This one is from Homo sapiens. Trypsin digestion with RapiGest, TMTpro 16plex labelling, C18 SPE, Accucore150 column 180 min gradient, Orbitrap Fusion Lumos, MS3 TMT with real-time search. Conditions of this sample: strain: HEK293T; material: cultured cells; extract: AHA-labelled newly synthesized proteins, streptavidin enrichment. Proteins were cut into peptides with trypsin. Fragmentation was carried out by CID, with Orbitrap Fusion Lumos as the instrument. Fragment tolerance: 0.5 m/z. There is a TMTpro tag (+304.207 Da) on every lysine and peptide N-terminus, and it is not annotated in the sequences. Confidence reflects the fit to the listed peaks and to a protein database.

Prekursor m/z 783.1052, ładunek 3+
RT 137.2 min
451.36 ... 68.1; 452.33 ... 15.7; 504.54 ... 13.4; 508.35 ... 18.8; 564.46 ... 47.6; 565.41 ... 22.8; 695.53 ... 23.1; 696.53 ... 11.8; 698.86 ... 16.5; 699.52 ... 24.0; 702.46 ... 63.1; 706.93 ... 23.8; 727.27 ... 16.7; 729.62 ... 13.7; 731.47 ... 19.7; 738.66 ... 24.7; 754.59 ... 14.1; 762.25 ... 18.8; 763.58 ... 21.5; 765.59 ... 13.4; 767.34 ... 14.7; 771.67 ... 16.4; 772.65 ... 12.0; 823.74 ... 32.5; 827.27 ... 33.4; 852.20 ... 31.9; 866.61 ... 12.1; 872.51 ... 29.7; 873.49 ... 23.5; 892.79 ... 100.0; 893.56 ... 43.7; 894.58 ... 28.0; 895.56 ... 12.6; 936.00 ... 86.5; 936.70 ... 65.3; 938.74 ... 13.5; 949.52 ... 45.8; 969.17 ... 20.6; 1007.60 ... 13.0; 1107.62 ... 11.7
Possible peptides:
* DFASFPSINLQQMLK (good)
PTMs: only the fixed ones
Calculated monoisotopic mass: 2346.2903 Da
Share of listed intensity explained: 39%
Order not fixed by the main ion series: D1-F5, P6-L10
Assignments: [(451.36, "y1"), (452.33, "y1 iso1"), (564.46, "y2"), (565.41, "y2 iso1"), (695.53, "y3"), (696.53, "y3 iso1"), (698.86, "b10(2+)"), (729.62, "y10-H2O(2+)"), (738.66, "y10(2+)"), (823.74, "y4"), (827.27, "b12(2+)"), (872.51, "b5"), (892.79, "b13(2+)")]